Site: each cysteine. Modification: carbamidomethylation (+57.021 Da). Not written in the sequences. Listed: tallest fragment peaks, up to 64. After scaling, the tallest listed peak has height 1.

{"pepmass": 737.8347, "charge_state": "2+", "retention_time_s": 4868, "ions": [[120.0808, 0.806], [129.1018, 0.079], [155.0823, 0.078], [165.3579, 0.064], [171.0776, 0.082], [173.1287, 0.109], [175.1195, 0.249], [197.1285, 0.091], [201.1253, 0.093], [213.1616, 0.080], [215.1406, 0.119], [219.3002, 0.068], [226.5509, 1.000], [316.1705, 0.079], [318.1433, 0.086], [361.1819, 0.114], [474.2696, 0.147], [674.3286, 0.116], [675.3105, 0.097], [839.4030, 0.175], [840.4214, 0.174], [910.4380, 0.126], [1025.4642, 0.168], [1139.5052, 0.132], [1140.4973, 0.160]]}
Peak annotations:
m/z 120.0808: imm F
m/z 171.0776: b(2)-H2O
m/z 175.1195: y(1)
m/z 318.1433: b(3)-H2O
m/z 361.1819: y(3)
m/z 474.2696: y(4)
m/z 674.3286: y(5)-H2O
m/z 675.3105: y(5)-NH3
m/z 839.4030: y(6)
m/z 910.4380: y(7)
m/z 1025.4642: y(8)
m/z 1139.5052: y(9)
Putative peptide: STFNDAFW(+31.99)LADR
ID confidence: probable
Not ruled out: n/a
Calculated mass: 1473.6525 Da
Error: +1.6 ppm
Share of listed intensity explained: 51%
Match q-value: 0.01
Observed mass: 1473.655 Da
Residues whose order the peaks leave open: S1-F3, F7-W8, A10-D11

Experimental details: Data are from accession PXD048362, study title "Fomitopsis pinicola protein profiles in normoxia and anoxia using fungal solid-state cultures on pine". This sample is of Fomitopsis pinicola origin. Proteins were cut into peptides with trypsin. Spectra from Orbitrap Exploris 480.